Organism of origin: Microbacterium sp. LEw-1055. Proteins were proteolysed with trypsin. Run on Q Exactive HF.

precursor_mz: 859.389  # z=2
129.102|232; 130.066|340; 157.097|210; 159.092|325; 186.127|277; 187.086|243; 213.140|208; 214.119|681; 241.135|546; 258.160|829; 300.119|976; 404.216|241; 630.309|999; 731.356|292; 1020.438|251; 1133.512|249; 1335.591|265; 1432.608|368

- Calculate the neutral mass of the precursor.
  Multiplying (m/z − 1.00728) by 2 gives a neutral mass of 1716.763 Da.

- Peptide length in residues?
  15 amino acid residues.

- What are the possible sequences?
  WVPSDLC(cam)ETPEGAEK (prob. 99%)

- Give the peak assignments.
  * 404.216 = y4
* 630.309 = y6
* 731.356 = y7
* 1020.438 = y9
* 1133.512 = y10
* 1335.591 = y12
* 1432.608 = y13
* 129.102 = y1-H2O
* 258.160 = a2
* 300.119 = int. PSD
* 159.092 = imm W

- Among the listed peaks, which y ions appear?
  y4, y6, y7, y9, y10, y12 and y13.